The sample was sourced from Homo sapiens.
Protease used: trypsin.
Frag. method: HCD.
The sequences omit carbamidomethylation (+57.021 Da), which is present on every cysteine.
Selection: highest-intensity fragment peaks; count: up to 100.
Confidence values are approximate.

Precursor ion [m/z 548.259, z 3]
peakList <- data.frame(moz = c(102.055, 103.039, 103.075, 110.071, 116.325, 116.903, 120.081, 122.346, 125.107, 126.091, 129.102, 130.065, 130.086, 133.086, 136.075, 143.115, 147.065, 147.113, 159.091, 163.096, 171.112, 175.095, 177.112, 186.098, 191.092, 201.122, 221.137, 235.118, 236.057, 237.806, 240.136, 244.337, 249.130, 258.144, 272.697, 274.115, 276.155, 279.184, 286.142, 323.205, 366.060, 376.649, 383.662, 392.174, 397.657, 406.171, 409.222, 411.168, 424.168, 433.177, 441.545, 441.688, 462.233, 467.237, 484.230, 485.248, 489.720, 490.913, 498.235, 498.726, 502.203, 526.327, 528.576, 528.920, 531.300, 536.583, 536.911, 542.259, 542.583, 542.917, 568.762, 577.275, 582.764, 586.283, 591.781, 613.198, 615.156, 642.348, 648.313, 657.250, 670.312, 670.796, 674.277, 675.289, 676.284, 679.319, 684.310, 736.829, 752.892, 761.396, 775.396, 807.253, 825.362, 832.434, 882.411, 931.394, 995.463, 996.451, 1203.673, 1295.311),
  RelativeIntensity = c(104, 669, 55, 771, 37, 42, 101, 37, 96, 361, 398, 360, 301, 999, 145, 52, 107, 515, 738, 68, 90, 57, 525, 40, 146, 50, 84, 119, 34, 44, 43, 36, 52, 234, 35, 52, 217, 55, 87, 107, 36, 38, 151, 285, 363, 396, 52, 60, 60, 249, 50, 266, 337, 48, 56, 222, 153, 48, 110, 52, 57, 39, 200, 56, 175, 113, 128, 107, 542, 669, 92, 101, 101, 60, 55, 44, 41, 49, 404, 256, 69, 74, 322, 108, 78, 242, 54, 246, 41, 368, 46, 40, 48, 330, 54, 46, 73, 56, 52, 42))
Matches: {"(+42.01)-KDWSDHALWWEK": "99%"}
Intensity explained: 57%
From protein: Fermitin family homolog 2 (FERMT2, Q96AC1)
Measured neutral mass: 1641.755 Da
Residues whose order the peaks leave open: S4-D5
Peaks accounted for: 102.055 -> imm. E, 110.071 -> imm. H, 129.102 -> y1-18, 130.086 -> y1-17, 143.115 -> a1, 147.113 -> y1, 159.091 -> imm. W, 171.112 -> b1, 258.144 -> a2, 276.155 -> y2, 286.142 -> b2, 397.657 -> b6-17^2, 406.171 -> b6^2, 433.177 -> b7-17^2, 441.688 -> b7^2, 462.233 -> y3, 485.248 -> y7^2, 489.720 -> b8-17^2, 498.235 -> b8^2, 542.259 -> parent-18^3, 542.583 -> parent-17^3, 542.917 -> parent-17^3+i, 577.275 -> y9-18^2, 582.764 -> b9-17^2, 586.283 -> y9^2, 648.313 -> y4, 657.250 -> b5-17, 670.312 -> y10-18^2, 674.277 -> b5, 679.319 -> y10^2, 684.310 -> b10^2, 736.829 -> y11^2, 761.396 -> y5, 832.434 -> y6, 995.463 -> b8